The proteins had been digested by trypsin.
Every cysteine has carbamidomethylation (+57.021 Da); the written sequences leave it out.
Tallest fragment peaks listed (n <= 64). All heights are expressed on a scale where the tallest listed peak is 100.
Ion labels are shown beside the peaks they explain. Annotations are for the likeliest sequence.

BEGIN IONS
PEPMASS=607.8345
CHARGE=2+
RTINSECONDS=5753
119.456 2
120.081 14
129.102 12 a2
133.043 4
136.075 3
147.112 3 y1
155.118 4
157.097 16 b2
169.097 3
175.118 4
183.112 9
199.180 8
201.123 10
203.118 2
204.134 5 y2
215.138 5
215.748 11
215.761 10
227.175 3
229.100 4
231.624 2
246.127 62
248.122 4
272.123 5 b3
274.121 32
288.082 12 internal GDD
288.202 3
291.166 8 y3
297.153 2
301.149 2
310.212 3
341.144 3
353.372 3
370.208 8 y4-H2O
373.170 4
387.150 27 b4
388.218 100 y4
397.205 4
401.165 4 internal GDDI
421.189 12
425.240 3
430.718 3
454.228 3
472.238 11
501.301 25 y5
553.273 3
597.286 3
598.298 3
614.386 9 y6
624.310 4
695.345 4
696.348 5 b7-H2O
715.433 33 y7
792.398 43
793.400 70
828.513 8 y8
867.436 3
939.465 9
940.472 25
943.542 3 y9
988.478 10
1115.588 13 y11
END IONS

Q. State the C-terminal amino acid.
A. Lysine, i.e. K.

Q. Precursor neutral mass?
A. Computed: 1213.654 Da. Method: (m/z − 1.00728) × 2.

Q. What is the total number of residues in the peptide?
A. 12 residues long.

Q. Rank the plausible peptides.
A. VGDDITILPSGK
P(correct): 0.99
Likely interfering peptide: CLFPAAGYGTR/2 at m/z 606.79, with 175.12 (y1); 274.12 (b2); 421.19 (b3); 553.27 (y5); 624.31 (y6); 695.35 (y7); 792.40 (y8); 939.47 (y9)